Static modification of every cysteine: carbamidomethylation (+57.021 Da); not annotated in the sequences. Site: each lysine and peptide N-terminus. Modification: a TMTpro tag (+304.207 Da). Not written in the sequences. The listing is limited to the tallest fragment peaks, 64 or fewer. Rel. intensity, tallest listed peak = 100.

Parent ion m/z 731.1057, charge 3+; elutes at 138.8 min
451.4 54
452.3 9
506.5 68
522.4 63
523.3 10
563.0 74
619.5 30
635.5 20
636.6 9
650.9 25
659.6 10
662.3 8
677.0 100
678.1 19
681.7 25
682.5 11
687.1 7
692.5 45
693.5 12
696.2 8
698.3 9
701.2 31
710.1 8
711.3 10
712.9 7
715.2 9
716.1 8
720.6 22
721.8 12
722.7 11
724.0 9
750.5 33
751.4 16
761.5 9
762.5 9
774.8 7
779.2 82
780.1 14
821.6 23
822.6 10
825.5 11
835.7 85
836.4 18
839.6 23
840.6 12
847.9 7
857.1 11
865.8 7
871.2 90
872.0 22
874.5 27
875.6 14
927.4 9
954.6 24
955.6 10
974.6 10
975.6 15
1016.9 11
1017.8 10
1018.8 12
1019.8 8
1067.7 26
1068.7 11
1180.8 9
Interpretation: TQQVIHIIDFGLAK
How sure: 0.99
Competing matches: none found
PTMs: only the fixed ones | Bond coverage: 11 of 13 | From protein: Casein kinase I isoform gamma-3 (CSNK1G3, Q9Y6M4) | Protein's organism: Homo sapiens | Order not fixed by the main ion series: T1-Q3
Assignments:
- b9^2, 677.0
- b13^2, 871.2
- b12^2, 835.7
- b11^2, 779.2
- b7^2, 563.0
- b6^2 or a2, 506.5
- y2, 522.4
- y1, 451.4
- y4, 692.5
- b10^2, 750.5
- b8^2, 619.5
- b5, 874.5
- y7, 1067.7
- y6, 954.6
- y5, 839.6
- y3, 635.5
- b5 iso1, 875.6
- y5 iso1, 840.6
- y4 iso1, 693.5
- y7 iso1, 1068.7
- y2 iso1, 523.3
- y6 iso1, 955.6
- y9^2, 659.6
- y1 iso1, 452.3
- y8, 1180.8
- b4, 761.5
- y3 iso1, 636.6
- b3, 662.3

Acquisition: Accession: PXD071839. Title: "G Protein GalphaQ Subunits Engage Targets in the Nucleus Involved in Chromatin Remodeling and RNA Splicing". The sample was sourced from Homo sapiens. Conditions of this sample: strain: HEK293A; material: cells; extract: streptavidin pulldown of biotinylated proteins; multiplexed conditions: Galphaq(Q209L)-TurboID, Galphaq(wild type)-TurboID, TurboID-CaaX control. Digestion enzyme: trypsin. Setup: Orbitrap Fusion, CID. Fragment tolerance: 0.5 m/z.